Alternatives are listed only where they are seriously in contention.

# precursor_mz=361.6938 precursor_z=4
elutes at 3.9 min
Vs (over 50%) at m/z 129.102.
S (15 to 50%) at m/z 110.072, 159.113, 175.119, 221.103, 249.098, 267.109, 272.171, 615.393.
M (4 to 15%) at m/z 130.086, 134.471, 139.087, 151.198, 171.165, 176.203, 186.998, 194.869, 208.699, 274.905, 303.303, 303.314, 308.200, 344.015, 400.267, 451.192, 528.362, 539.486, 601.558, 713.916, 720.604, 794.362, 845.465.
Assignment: EHTTSSSVSKKPR
Chance of being right: 99%
PTMs: none; Molecular formula: C59H102N20O22; Theoretical neutral mass: 1442.7478 Da; Precursor error: -1.1 ppm; Share of listed intensity explained: 39%; Backbone bonds with an ion: 6 of 12; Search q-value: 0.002; Observed mass: 1442.746 Da; Residues whose order the peaks leave open: E1-H2, T3-V8
What each peak is: 249.098 (b2-18) | 110.072 (imm. H) | 615.393 (y5) | 272.171 (y2) | 175.119 (y1) | 267.109 (b2) | 400.267 (y3) | 308.200 (y5^2) | 528.362 (y4) | 451.192 (b4-18)

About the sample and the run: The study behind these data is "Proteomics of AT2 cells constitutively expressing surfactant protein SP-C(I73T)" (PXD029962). The sample originates from Mus musculus. AT2 cells isolated, proteins extracted by MPLEx, reduced, alkylated, trypsin digested, C18 desalted; nanoLC (70 cm C18) on Q Exactive HF-X, data-dependent HCD, label-free. Sample details: strain: C57BL/6J; material: isolated lung alveolar type 2 cells; genotype: wild type (WT/CreERT). Protein digestion was performed with trypsin. Spectra were acquired by HCD fragmentation.